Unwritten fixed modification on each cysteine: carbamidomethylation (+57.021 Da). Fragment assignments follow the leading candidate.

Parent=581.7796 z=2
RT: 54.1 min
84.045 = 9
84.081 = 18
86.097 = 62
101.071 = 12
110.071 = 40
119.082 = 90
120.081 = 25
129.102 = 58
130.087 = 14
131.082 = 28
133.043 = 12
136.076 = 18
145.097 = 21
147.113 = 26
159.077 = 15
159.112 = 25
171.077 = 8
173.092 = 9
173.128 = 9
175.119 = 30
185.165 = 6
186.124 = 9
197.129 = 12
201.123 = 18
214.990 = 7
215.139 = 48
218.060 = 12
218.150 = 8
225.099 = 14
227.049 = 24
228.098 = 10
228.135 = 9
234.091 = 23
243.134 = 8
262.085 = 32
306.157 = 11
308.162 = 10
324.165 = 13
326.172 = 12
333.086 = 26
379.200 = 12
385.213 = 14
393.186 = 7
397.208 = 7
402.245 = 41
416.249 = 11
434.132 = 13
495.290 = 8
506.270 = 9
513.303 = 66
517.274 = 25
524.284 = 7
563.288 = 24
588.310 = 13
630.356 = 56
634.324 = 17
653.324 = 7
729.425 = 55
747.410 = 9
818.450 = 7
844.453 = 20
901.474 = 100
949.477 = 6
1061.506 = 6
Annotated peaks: 86.10 is L/I immonium | 133.04 is C(cam) immonium | 175.12 is y1 | 234.09 is a2 | 262.09 is b2 | 333.09 is internal CGD | 402.25 is y3 | 434.13 is b4 | 517.27 is y4 | 630.36 is y5 | 729.43 is y6 | 844.45 is y7 | 901.47 is y8 | 1061.51 is y9
First choice: TCGDVLDNLR
Conf.: 0.99
Could also be: n/a
Modified residues: only the fixed ones
Precursor mass error: -0.2 ppm
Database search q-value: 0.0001
Species: Mus musculus
Neutral mass: 1161.545 Da
Residues the ladder does not order: N8-L9
Likely co-fragmented peptide: SVHSLISDFKDPPTAK/3 at m/z 581.31, with 147.11 is y1 | 218.15 is y2 | 324.17 is b3 | 416.25 is y4 | 513.30 is y5 | 524.28 is b5

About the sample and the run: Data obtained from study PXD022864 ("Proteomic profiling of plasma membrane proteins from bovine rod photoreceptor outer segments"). Species in the dataset: Bos taurus and Mus musculus. The protease here was trypsin. How were the spectra acquired? On Q Exactive HF, using HCD.